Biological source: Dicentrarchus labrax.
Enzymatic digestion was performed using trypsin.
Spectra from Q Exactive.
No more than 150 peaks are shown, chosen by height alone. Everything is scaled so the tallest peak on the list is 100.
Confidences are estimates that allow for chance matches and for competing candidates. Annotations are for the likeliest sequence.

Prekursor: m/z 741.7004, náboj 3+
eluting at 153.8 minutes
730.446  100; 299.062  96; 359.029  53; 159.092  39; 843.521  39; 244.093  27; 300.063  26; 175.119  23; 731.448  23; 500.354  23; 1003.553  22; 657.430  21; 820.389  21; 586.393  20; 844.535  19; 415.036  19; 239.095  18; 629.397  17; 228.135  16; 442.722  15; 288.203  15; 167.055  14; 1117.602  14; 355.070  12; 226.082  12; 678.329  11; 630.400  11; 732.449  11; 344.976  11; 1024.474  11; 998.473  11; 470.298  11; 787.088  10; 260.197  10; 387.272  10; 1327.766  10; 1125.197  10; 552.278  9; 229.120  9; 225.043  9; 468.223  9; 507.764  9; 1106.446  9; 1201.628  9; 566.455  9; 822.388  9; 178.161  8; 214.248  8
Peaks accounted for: 175.12: y1 | 226.08: b2-H2O | 244.09: b2 | 288.20: y2 | 387.27: y3 | 500.35: y4 | 552.28: b5-H2O | 629.40: y5 | 630.40: y5+i | 730.45: y6 | 731.45: y6+i | 732.45: y6+2i | 1003.55: y8 | 1117.60: y9
Ranking:
1. ENINVEEMFNC[Carbamidomethyl]ITELVLR (prob. 0.99)
Calculated mass: 2222.0711 Da
Share of listed intensity explained: 34%
Bonds covered: 9 of 17
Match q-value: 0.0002
From protein: Ras-related protein Rab-35 (A0A8C4NHX9)
Precursor neutral mass: 2222.079 Da
Residues whose order the peaks leave open: E1-N2, I3-F9, C11-I12